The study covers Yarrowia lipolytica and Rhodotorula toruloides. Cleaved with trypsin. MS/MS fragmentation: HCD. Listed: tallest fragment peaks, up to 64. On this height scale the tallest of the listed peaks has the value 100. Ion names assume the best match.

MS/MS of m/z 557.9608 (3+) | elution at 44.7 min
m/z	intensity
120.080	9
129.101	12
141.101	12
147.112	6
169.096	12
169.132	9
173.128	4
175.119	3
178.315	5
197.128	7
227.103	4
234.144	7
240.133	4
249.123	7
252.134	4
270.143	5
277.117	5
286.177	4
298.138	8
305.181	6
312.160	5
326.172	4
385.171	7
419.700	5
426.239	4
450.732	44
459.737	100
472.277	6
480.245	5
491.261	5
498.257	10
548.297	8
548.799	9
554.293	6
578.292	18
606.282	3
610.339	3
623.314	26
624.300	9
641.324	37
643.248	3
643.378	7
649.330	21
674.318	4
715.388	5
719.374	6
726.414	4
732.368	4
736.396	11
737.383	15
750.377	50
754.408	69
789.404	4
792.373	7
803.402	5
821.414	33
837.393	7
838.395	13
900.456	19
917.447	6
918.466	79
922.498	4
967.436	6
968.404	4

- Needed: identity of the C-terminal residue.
  Lysine, symbol K.

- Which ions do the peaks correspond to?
  120.080 b2-H2O²⁺, 129.101 y1-H2O, 147.112 y1, 169.096 b3-NH3²⁺, 227.103 internal PE, 234.144 y2, 240.133 b2-NH3, 252.134 internal PAT-H2O, 270.143 internal PAT, 298.138 internal PEA, 305.181 y3, 312.160 b6-H2O²⁺, 385.171 internal PEAS, 426.239 b8²⁺, 450.732 y9-H2O²⁺, 459.737 y9²⁺, 491.261 y4, 498.257 internal PEASL, 554.293 b5, 578.292 y5, 623.314 b6-H2O, 624.300 b6-NH3, 641.324 b6, 649.330 y6, 726.414 a7, 732.368 y7-H2O, 736.396 b7-H2O, 737.383 b7-NH3, 750.377 y7, 754.408 b7, 803.402 y8-H2O, 821.414 y8, 900.456 y9-H2O, 918.466 y9, 922.498 b9

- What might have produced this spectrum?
  KQPEASLPATASWASK
Certainty: 99%

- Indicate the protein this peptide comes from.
  CCR4-NOT transcription complex subunit 4 (AAT19DRAFT_13089, A0A2T0ADJ2, Rhodotorula toruloides), residues 444 to 459; number of other genes with the same peptide: 2.

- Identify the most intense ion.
  m/z 459.737 is due to y9²⁺, that is, the last 9 residues (PATASWASK), charge 2+.

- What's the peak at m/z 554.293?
  m/z 554.293 is due to b5, that is, the first 5 residues (KQPEA), charge 1+.